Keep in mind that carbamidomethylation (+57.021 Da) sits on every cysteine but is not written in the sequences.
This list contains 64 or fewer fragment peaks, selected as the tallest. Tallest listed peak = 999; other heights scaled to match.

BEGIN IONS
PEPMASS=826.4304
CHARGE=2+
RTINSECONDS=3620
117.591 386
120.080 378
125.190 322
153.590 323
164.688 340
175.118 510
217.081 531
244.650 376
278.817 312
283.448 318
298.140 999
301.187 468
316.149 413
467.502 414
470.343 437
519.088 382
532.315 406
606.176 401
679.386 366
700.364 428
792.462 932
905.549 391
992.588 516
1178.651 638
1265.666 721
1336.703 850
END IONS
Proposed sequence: DTVASGESILFAGTKR
How sure: 0.99
Elemental formula: C71H118N20O25
Error: -6.9 ppm
Intensity explained: 61%
Bond coverage: 10 of 15
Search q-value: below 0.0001
Species: Nitrospira moscoviensis
Measured neutral mass: 1650.846 Da
Order not shown by the fragments: D1-T2, G6-E7, A12-K15
Matched peaks:
298.140	b(3)-H2O
792.462	y(7)
1336.703	y(13)
1265.666	y(12)
1178.651	y(11)
217.081	b(2)
992.588	y(9)
175.118	y(1)
316.149	b(3)
532.315	y(5)
905.549	y(8)
120.080	immonium F
679.386	y(6)

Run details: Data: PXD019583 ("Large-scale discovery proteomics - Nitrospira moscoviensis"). Organism(s): Nitrospira moscoviensis. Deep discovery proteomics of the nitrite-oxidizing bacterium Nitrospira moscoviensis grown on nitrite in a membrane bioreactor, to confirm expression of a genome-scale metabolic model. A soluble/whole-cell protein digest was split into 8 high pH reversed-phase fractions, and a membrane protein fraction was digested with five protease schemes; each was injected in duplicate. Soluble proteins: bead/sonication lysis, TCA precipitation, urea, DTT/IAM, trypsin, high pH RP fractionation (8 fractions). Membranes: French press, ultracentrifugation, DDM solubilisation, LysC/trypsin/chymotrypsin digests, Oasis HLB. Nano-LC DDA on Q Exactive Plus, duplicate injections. Experimental condition: run type: fraction series; strain: M-1; genome: NZ_CP011801.1; material: cells; medium: NOB mineral salts medium with nitrite; setting: membrane bioreactor, steady state; extract: soluble protein fraction, high pH reversed-phase fractionated; fraction: high pH fraction 8. The peptides come from proteins digested with trypsin.